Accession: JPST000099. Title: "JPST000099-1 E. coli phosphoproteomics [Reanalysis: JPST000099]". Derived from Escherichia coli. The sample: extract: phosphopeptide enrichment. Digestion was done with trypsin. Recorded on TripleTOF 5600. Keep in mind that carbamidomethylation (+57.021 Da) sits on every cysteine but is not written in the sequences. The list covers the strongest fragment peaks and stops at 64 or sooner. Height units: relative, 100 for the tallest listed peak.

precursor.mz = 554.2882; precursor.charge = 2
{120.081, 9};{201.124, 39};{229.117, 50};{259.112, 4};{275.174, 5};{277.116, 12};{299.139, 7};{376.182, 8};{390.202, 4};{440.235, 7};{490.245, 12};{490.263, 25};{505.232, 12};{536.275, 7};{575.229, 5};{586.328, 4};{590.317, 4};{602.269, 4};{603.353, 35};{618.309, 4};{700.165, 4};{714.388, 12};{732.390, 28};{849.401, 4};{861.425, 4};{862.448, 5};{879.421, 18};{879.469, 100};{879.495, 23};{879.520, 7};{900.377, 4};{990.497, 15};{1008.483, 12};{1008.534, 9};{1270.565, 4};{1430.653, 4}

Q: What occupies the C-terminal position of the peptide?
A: Lysine, i.e. K.

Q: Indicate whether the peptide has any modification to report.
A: No modifications to list.

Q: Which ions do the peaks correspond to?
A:
275.174 y3
490.263 y5
603.353 y6
732.390 y7
879.469 y8
440.235 y8++
1008.483 y9
229.117 b2
376.182 b3
505.232 b4
618.309 b5
586.328 y6-NH3
714.388 y7-H2O
990.497 y9-H2O
201.124 a2
590.317 a5
390.202 int. FEI
120.081 Imm-F

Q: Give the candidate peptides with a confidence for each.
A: VEFEITNGAK
Estimated probability: 0.99

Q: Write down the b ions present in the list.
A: b2, b3, b4 and b5.

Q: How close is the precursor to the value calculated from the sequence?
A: Error in ppm: +1.0 (calculated m/z 554.2877).

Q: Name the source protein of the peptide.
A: Cold shock-like protein CspE (cspE, P0A974), residues 50 to 59.